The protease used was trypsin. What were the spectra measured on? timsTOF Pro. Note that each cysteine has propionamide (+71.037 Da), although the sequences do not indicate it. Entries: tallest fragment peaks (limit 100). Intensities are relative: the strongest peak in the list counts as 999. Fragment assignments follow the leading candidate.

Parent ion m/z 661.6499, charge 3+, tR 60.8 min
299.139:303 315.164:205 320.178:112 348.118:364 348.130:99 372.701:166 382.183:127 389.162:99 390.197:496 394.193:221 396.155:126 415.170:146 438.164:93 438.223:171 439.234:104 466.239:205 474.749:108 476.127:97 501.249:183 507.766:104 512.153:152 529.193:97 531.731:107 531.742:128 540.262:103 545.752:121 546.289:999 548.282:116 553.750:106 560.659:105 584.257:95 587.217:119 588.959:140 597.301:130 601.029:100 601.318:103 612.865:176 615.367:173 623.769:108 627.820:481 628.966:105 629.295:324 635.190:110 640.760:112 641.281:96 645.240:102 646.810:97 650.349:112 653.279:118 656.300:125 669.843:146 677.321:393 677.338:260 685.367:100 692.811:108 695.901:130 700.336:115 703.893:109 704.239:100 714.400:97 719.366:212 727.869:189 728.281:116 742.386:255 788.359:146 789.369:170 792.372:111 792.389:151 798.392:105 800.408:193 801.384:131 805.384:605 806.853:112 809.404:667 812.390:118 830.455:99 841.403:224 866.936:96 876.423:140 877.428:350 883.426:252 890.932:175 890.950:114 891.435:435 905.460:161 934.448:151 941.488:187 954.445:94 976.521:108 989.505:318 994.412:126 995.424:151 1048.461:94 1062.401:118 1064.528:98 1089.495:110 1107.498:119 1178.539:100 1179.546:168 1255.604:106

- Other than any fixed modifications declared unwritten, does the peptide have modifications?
  No.

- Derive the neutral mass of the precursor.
  1981.928 Da, obtained as 3 × (m/z − 1.00728).

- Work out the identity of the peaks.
  y(4) = 390.197, y(6) = 546.289, y(7) = 677.321, y(8) = 805.384, y(9) = 876.423, y(10) = 989.505, y(12)++ = 627.820, y(14)++ = 727.869, y(15)++ = 809.404, y(16)++ = 890.932, y(17)++ = 934.448, b(4) = 529.193, b(8) = 994.412, b(9) = 1107.498, b(10) = 1178.539, y(3)-H2O = 315.164, y(8)-NH3 = 788.359, y(8)-H2O++ = 394.193, y(14)-NH3++ = 719.366, y(15)-H2O++ = 800.408, b(3)-H2O = 348.118, b(9)-H2O = 1089.495, b(9)-NH3++ = 545.752, internal SIHQ = 466.239

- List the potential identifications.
  DSYYSIHQIAQMGVGEGK [almost certain, 99%]

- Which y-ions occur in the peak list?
  y4, y6, y7, y8, y9, y10, y12, y14, y15, y16 and y17.

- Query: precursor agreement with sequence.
  theoretical_mz=661.6474; error=+3.8 ppm.

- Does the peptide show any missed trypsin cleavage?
  No site was missed.